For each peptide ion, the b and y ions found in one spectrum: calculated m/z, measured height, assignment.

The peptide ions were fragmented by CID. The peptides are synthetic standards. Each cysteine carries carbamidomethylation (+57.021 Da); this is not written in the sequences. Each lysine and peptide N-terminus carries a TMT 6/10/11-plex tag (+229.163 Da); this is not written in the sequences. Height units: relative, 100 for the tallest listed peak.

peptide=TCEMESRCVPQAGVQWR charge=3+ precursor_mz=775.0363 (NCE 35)
562.257 <12> b7^2; 620.291 <12> b3; 642.273 <6> b8^2; 645.347 <6> y5;
691.807 <12> b9^2; 716.384 <24> y6; 722.367 <100> y12^2; 751.332 <6> b4;
804.362 <6> b11^2; 852.409 <24> y14^2; 868.392 <12> b13^2; 880.374 <29> b5;
917.926 <18> b14^2; 941.495 <24> y8; 981.955 <29> b15^2; 996.945 <12> y16^2;
1074.995 <18> b16^2

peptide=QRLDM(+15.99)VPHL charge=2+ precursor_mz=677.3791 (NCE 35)
269.161 <4> y2; 366.214 <35> y3; 494.776 <9> b6^2; 543.302 <9> b7^2;
612.317 <100> y5; 627.414 <4> b3; 742.441 <43> b4; 889.476 <4> b5;
988.545 <35> b6

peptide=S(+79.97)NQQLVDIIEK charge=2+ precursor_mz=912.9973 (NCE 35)
376.276 <38> y1; 397.169 <8> b1; 473.295 <1> y6^2; 505.318 <30> y2;
511.211 <3> b2; 618.402 <29> y3; 639.270 <11> b3; 657.895 <1> y9^2;
714.917 <1> y10^2; 731.486 <100> y4; 767.329 <19> b4; 846.513 <61> y5;
880.413 <34> b5; 945.582 <33> y6; 979.481 <31> b6; 1058.666 <33> y7;
1094.508 <58> b7; 1186.724 <14> y8; 1207.592 <17> b8; 1314.783 <5> y9;
1320.676 <15> b9; 1428.826 <23> y10; 1449.719 <17> b10

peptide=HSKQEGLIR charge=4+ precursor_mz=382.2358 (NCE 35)
175.119 <21> y1; 184.118 <10> b1^2; 201.147 <4> y3^2; 227.634 <13> b2^2;
229.658 <3> y4^2; 271.178 <18> b3^3; 288.203 <31> y2; 294.179 <3> y5^2;
313.864 <74> b4^3; 356.878 <100> b5^3; 358.208 <12> y6^2; 367.229 <46> b1;
375.885 <35> b6^3; 401.287 <16> y3; 406.263 <76> b3^2; 413.580 <6> b7^3;
451.275 <12> b8^3; 454.261 <3> b2; 458.309 <62> y4; 470.292 <16> b4^2;
534.814 <4> b5^2; 536.837 <12> y7^2; 563.324 <12> b6^2; 580.353 <7> y8^2;
587.351 <28> y5; 619.867 <3> b7^2; 715.410 <6> y6

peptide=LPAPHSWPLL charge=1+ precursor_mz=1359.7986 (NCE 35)
440.307 <1> b2; 511.344 <11> b3; 528.318 <2> y4; 745.456 <18> b5;
752.409 <1> y6; 832.488 <32> b6; 849.462 <37> y7; 920.499 <1> y8;
1017.552 <74> y9; 1018.567 <100> b7; 1115.620 <10> b8; 1228.704 <41> b9

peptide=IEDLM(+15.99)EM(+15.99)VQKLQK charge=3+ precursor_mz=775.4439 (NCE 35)
343.254 <23> b1; 376.276 <37> y1; 472.297 <12> b2; 487.842 <11> y4^2;
504.334 <17> y2; 551.871 <11> y5^2; 587.324 <67> b3; 601.405 <10> y6^2;
617.418 <24> y3; 674.923 <3> y7^2; 700.408 <13> b4; 739.444 <16> y8^2;
812.962 <17> y9^2; 847.443 <4> b5; 854.457 <36> b10^2; 869.504 <100> y10^2;
910.999 <28> b11^2; 927.017 <24> y11^2; 974.676 <24> y4; 976.486 <5> b6;
991.539 <45> y12^2; 1102.735 <4> y5; 1123.521 <11> b7; 1201.803 <1> y6;
1222.590 <6> b8; 1350.648 <4> b9

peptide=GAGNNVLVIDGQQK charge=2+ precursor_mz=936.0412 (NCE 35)
358.229 <2> b2; 376.276 <7> y1; 415.250 <1> b3; 504.334 <6> y2;
529.293 <3> b4; 632.393 <2> y3; 643.336 <15> b5; 671.898 <2> y10^2;
689.414 <100> y4; 742.405 <26> b6; 804.441 <25> y5; 855.489 <33> b7;
917.525 <34> y6; 954.557 <28> b8; 1016.594 <22> y7; 1067.641 <19> b9;
1129.678 <25> y8; 1182.668 <90> b10; 1228.746 <7> y9; 1239.689 <2> b11;
1342.789 <5> y10; 1367.748 <5> b12; 1456.832 <1> y11; 1495.807 <6> b13;
1513.854 <5> y12; 1584.891 <1> y13

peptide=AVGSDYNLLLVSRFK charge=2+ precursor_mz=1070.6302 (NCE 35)
301.207 <5> b1; 376.276 <16> y1; 400.276 <18> b2; 457.297 <9> b3;
523.344 <14> y2; 544.329 <9> b4; 546.361 <2> y7^2; 602.903 <3> y8^2;
659.356 <100> b5; 659.924 <33> y9^2; 679.445 <9> y3; 741.456 <89> y10^2;
766.477 <40> y4; 798.969 <3> y11^2; 809.462 <22> b13^2; 822.419 <13> b6;
842.485 <5> y12^2; 865.546 <36> y5; 870.996 <12> y13^2; 882.996 <8> b14^2;
920.530 <28> y14^2; 936.462 <35> b7; 978.630 <43> y6; 1049.547 <45> b8;
1091.714 <27> y7; 1162.631 <39> b9; 1204.798 <17> y8; 1275.715 <29> b10;
1318.841 <17> y9; 1374.783 <18> b11; 1461.815 <3> b12; 1481.904 <81> y10;
1596.931 <9> y11; 1617.916 <5> b13; 1683.963 <8> y12; 1740.985 <27> y13;
1764.985 <6> b14; 1840.053 <13> y14

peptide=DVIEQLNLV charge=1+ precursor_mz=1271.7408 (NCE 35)
444.266 <6> b2; 557.350 <13> b3; 686.392 <22> b4; 814.451 <40> b5;
927.535 <46> b6; 1041.578 <63> b7; 1154.662 <100> b8

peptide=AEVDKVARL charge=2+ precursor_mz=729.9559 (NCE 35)
288.203 <1> y2; 301.207 <5> b1; 359.240 <3> y3; 408.287 <25> y5^2;
430.250 <15> b2; 458.309 <4> y4; 465.800 <3> y6^2; 501.305 <4> b5^2;
515.335 <10> y7^2; 529.318 <5> b3; 550.839 <7> b6^2; 579.856 <2> y8^2;
586.358 <11> b7^2; 644.345 <100> b4; 664.409 <55> b8^2; 815.566 <97> y5;
930.593 <7> y6; 1001.603 <4> b5; 1029.662 <15> y7; 1100.672 <4> b6;
1158.704 <10> y8; 1171.709 <5> b7

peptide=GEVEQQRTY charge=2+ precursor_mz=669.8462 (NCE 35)
283.129 <9> y2; 287.192 <8> b1; 416.234 <48> b2; 439.230 <7> y3;
462.233 <1> y7^2; 515.303 <56> b3; 526.754 <1> y8^2; 528.785 <97> b7^2;
567.289 <9> y4; 579.309 <24> b8^2; 644.345 <100> b4; 695.347 <48> y5;
772.404 <46> b5; 824.390 <17> y6; 900.462 <34> b6; 923.458 <37> y7;
1052.501 <7> y8

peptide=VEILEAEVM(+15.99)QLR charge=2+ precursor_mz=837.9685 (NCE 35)
329.239 <33> b1; 458.281 <100> b2; 571.365 <67> b3; 662.365 <33> y5;
684.449 <67> b4; 813.492 <100> b5; 862.445 <33> y7; 884.529 <33> b6;
1013.572 <100> b7; 1104.572 <33> y9; 1112.640 <33> b8

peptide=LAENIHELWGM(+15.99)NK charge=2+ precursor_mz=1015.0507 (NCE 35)
343.254 <16> b1; 376.276 <22> y1; 414.291 <16> b2; 490.319 <22> y2;
518.785 <2> b7^2; 543.334 <42> b3; 561.794 <2> y7^2; 575.327 <2> b8^2;
630.324 <92> y8^2; 637.354 <6> y3; 657.377 <84> b4; 668.367 <2> b9^2;
686.866 <2> y9^2; 694.376 <42> y4; 696.877 <4> b10^2; 743.887 <16> y10^2;
770.461 <100> b5; 808.409 <4> y11^2; 827.416 <8> b12^2; 843.927 <6> y12^2;
880.455 <54> y5; 907.520 <72> b6; 993.539 <54> y6; 1036.562 <74> b7;
1122.582 <34> y7; 1149.646 <84> b8; 1259.640 <48> y8; 1335.726 <46> b9;
1372.724 <8> y9; 1392.747 <14> b10; 1486.767 <12> y10; 1539.783 <8> b11;
1615.810 <4> y11; 1653.826 <6> b12; 1686.847 <8> y12